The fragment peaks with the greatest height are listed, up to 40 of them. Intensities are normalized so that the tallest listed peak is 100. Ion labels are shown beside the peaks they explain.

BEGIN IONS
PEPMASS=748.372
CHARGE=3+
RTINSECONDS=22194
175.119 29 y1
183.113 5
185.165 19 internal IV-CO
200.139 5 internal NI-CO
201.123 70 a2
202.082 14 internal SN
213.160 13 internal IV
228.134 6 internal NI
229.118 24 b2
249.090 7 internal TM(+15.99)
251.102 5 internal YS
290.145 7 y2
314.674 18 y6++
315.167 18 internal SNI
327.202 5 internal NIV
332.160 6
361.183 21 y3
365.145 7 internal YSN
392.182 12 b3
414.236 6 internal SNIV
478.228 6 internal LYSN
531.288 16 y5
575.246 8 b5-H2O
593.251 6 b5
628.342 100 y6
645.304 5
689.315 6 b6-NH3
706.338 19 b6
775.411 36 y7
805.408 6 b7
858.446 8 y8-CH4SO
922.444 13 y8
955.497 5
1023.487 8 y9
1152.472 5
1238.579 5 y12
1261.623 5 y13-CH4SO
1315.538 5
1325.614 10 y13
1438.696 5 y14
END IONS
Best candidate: DLYSNIVLSGGTTM(+15.99)FPGIADR
Probability correct: 99%
Other candidates: nothing close
PTMs: oxidation on M14
Monoisotopic mass: 2242.0940 Da
Share of listed intensity explained: 95%
Cleavages seen: 15 of 20
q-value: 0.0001
Observed mass: 2242.094 Da
Stretches of unproven order: D1-L2, S4-N5, G10-T12, G17-I18

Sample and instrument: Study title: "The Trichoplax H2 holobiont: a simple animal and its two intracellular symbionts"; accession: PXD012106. The sample was prepared from Trichoplax sp. H2. Experimental condition: material: whole animals. The digest was prepared with trypsin. Run on Q Exactive, fragmented with HCD.